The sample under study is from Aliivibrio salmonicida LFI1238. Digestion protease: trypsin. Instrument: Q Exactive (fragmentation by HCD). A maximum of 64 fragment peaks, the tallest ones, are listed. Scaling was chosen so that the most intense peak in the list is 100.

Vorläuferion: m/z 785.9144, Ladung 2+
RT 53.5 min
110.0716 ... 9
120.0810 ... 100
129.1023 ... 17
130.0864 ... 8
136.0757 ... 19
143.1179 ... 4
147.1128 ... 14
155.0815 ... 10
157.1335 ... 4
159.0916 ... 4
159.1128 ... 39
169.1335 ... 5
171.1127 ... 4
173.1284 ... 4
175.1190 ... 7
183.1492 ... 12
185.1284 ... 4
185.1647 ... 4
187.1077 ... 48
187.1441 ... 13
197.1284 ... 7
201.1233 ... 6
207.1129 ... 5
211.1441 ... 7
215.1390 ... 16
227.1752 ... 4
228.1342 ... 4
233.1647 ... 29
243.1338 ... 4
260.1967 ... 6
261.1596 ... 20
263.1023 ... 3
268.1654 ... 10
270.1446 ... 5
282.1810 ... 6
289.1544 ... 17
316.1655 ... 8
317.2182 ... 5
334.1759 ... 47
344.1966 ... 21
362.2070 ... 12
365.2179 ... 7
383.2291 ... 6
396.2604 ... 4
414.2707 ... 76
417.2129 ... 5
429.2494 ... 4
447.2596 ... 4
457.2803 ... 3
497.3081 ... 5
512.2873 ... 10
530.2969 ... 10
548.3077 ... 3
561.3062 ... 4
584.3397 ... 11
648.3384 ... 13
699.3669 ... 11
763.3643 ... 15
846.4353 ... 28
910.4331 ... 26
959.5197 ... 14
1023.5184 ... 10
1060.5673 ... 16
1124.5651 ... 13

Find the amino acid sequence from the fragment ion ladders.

Charge 2+ and m/z 785.9144 put the neutral mass of the precursor at 1569.814 Da.

y ladder as read from the C-terminus, with water plus a proton (19.018) as the base:
y1 147.1128: +128.0950 = K
y2 260.1967: +113.0839 = L/I
y3 317.2182: +57.0215 = G
y4 414.2707: +97.0525 = P
y5 561.3062: +147.0355 = M(+15.99)
y6 648.3384: +87.0322 = S
y7 763.3643: +115.0259 = D
y8 910.4331: +147.0688 = F
y9 1023.5184: +113.0853 = L/I
y10 1124.5651: +101.0467 = T
Last y ion to whole peptide (MH+): 446.26 = a gap, not read here

Starting from a proton (1.007), the b series reads from the N-terminus:
b2 187.1077: +186.1004 = a mass that would fit S + V
b3 334.1759: +147.0682 = F
b4 447.2596: +113.0837 = L/I
b5 548.3077: +101.0481 = T

Sequence with mass gaps: <186.1004>FLTLFDSM(+15.99)PGLK. Mass does not tell L from I, so L stands for either.

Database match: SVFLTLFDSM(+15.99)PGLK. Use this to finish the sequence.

SV accounts for the 186.1004 gap (calc. 186.100).
Whole peptide: calculated 1569.811 Da, measured 1569.814.

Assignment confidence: 99%
Labelled peaks: {"y1": 147.1128, "y2": 260.1967, "y3": 317.2182, "y4": 414.2707, "y5": 561.3062, "y6": 648.3384, "y7": 763.3643, "y8": 910.4331, "y9": 1023.5184, "y10": 1124.5651, "b2": 187.1077, "b3": 334.1759, "b4": 447.2596, "b5": 548.3077, "y1-H2O": 129.1023, "y1-NH3": 130.0864, "y4-H2O": 396.2604, "y5-CH4SO": 497.3081, "y6-CH4SO": 584.3397, "y7-CH4SO": 699.3669, "y8-CH4SO": 846.4353, "y9-CH4SO": 959.5197, "y10-CH4SO": 1060.5673, "b3-H2O": 316.1655, "b4-H2O": 429.2494, "b5-H2O": 530.2969, "a2": 159.1128, "int GL-CO": 143.1179, "int PG": 155.0815, "int GL": 171.1127, "int LT-CO": 187.1441, "int LT-H2O": 197.1284, "int LT": 215.1390, "int FL-CO": 233.1647, "int FL": 261.1596, "int FD": 263.1023, "int PGL": 268.1654, "int FLT-H2O": 344.1966, "int FLT": 362.2070, "imm F": 120.0810}